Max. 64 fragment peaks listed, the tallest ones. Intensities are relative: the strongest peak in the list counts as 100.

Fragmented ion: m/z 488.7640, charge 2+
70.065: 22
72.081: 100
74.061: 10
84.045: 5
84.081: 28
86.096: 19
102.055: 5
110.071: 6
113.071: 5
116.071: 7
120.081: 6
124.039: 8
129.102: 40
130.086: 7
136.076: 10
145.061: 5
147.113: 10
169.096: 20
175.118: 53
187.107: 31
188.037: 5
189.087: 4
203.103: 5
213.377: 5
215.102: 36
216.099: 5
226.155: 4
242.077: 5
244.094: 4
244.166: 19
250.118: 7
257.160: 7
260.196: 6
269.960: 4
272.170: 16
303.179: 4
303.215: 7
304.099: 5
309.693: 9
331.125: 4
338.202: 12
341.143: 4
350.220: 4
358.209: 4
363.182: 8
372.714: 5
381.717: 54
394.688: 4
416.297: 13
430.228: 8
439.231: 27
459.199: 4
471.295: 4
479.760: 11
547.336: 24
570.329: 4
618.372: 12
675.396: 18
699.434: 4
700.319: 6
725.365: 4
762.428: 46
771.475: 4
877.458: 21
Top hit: VDSGAMLKR
How sure: firm
Elemental formula: C40H73N13O13S | Calculated mass: 975.5172 Da | Bond coverage: 8 of 8
Interpreted peaks:
175.118,y1
303.215,y2
416.297,y3
547.336,y4
618.372,y5
309.693,y5++
675.396,y6
338.202,y6++
762.428,y7
381.717,y7++
877.458,y8
439.231,y8++
215.102,b2
372.714,y7-H2O++
430.228,y8-H2O++
341.143,b4-H2O
187.107,a2
479.760,parent-H2O++
145.061,int(SG)
216.099,int(SGA)
331.125,int(DSGA)
72.081,V immonium
84.081,K-NH3 immonium
86.096,L/I immonium

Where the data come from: Taxonomy: Maribacter sp. MAR_2009_72. Cleaved with trypsin. Spectra were recorded on Q Exactive HF using HCD fragmentation.